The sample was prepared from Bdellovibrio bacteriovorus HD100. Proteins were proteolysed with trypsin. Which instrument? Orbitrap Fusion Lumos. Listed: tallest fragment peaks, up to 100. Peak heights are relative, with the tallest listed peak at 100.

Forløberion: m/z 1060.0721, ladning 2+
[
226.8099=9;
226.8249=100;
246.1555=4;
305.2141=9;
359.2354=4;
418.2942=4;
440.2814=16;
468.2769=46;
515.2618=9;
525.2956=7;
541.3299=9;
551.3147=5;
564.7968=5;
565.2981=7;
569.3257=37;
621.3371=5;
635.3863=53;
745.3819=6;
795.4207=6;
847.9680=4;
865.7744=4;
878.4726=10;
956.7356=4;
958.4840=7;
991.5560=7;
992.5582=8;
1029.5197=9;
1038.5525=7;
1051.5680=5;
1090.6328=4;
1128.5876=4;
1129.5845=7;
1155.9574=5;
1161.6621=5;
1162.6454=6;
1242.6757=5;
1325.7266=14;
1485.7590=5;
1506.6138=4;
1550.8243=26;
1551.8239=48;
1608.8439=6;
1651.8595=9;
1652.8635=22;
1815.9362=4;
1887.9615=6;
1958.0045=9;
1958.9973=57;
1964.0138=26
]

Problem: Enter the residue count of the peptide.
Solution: Length: 16 residues.

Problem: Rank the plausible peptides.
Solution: (tmtpro)-YTPEYAVLAGDYLLAR 0.99

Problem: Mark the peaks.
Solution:
- y2, 246.1555
- y3, 359.2354
- y5, 635.3863
- y8, 878.4726
- y9, 991.5560
- y10, 1090.6328
- y11, 1161.6621
- y14, 1550.8243
- y15, 1651.8595
- b1, 468.2769
- b2, 569.3257
- b4, 795.4207
- b5, 958.4840
- b6, 1029.5197
- b7, 1128.5876
- b2-18, 551.3147
- a1, 440.2814
- a2, 541.3299
- prec-17^2, 1051.5680
- cleaved tag, 305.2141
- y9 M+1, 992.5582
- y14 M+1, 1551.8239

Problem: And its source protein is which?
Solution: Octaprenyl diphosphate synthase (ispB, Q6MQB9), residues 93 to 108.

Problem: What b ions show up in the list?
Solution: b1, b2, b4, b5, b6 and b7.